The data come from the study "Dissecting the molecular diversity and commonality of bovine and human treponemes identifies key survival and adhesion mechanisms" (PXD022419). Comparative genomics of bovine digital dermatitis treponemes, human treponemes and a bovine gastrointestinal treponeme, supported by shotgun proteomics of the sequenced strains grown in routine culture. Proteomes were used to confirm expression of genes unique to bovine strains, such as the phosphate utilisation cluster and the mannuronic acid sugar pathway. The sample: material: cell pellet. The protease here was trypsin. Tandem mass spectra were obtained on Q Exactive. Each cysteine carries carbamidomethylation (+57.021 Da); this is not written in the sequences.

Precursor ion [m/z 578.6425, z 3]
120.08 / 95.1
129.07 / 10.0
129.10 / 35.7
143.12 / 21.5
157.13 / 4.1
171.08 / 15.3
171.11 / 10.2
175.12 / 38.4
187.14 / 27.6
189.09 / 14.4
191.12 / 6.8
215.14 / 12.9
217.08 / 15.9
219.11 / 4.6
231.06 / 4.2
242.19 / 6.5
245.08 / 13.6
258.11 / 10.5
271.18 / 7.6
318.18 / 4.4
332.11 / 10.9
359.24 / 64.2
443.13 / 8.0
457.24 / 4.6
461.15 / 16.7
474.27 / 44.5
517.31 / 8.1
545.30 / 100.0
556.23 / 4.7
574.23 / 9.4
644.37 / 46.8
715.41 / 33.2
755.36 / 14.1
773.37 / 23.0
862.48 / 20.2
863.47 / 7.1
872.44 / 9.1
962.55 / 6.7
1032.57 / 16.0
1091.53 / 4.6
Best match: TDDELKAVFAVADAIR (very high, 99%)
Modifications: none; Chemical formula: C76H124N20O26; Precursor mass error: +3.5 ppm; Explained intensity: 83%; Bond coverage: 13 of 15; Protein: Knotted carbamoyltransferase YgeW (ygeW, A0A0B7GWW4); Location: 30-45; Neutral mass: 1732.906 Da
Peak identities: y1 at 175.12, y3 at 359.24, y4 at 474.27, y5 at 545.30, y6 at 644.37, y7 at 715.41, y8 at 862.48, y10 at 1032.57, b2 at 217.08, b3 at 332.11, b4 at 461.15, b5 at 574.23, b7 at 773.37, b8 at 872.44, y2-NH3 at 271.18, y4-NH3 at 457.24, b5-H2O at 556.23, b7-H2O at 755.36, a2 at 189.09, int AV-CO at 143.12, int AV at 171.11, int FA-CO at 191.12, int FA at 219.11, int DD at 231.06, int LK at 242.19, int DE at 245.08, int ADA at 258.11, int AVF at 318.18, Imm-F at 120.08